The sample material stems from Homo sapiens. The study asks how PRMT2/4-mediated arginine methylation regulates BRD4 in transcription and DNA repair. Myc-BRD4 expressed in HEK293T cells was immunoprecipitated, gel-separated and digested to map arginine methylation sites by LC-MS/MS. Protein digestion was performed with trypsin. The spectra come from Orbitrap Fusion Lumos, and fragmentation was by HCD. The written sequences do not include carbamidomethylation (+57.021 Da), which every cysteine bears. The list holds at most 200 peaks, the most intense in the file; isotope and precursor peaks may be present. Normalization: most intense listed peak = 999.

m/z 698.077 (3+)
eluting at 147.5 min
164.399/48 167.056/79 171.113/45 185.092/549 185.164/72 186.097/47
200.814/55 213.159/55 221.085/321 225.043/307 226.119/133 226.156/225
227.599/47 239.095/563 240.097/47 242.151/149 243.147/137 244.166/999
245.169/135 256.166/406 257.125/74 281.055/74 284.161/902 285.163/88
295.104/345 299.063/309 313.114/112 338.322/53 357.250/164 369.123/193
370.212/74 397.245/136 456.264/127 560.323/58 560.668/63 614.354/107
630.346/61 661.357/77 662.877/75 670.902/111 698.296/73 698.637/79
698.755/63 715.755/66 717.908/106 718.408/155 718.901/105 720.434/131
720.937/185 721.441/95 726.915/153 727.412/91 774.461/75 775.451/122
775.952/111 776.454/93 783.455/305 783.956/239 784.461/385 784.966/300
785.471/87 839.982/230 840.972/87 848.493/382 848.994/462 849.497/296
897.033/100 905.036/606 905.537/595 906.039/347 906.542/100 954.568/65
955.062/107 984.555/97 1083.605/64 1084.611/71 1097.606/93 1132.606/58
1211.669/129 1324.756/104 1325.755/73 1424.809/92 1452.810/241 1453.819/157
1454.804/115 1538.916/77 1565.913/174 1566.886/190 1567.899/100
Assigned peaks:
171.113,AV internal
185.092,b2
185.164,VL-CO internal
186.097,b2 iso1
213.159,VL internal
226.156,y2-H2O
242.151,LQ internal
243.147,NK internal
244.166,y2
245.169,y2 iso1
256.166,a3
257.125,QQ internal
284.161,b3
285.163,b3 iso1
357.250,y3
370.212,LQQ internal
397.245,b4
614.354,y10(2+)
670.902,y11(2+)
720.434,y12(2+)
720.937,y12(2+) iso1
721.441,y12(2+) iso2
775.451,y13-H2O(2+)
775.952,y13-H2O(2+) iso1
776.454,y13-H2O(2+) iso2
784.461,y13(2+)
784.966,y13(2+) iso1
785.471,y13(2+) iso2
839.982,y14-NH3(2+)
848.493,y14(2+)
848.994,y14(2+) iso1
849.497,y14(2+) iso2
905.036,y15(2+)
905.537,y15(2+) iso1
906.039,y15(2+) iso2
906.542,y15(2+) iso3
954.568,y16(2+)
955.062,y16(2+) iso1
Suggested sequence: [+42.0106]-AAVLQQVLERTELNKLPK
Posterior probability: 99%
PTMs: acetylation on the N-terminus | Elemental formula: C93H162N26O28 | Calculated monoisotopic mass: 2091.2052 Da | Share of listed intensity explained: 58% | Backbone bonds with an ion: 9 of 17 | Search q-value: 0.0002 | Protein match: Nucleoprotein TPR (TPR, P12270) | Residues: 2-19 | Neutral mass: 2091.209 Da | Order taken from the database: A1-A2, E9-K15, P17-K18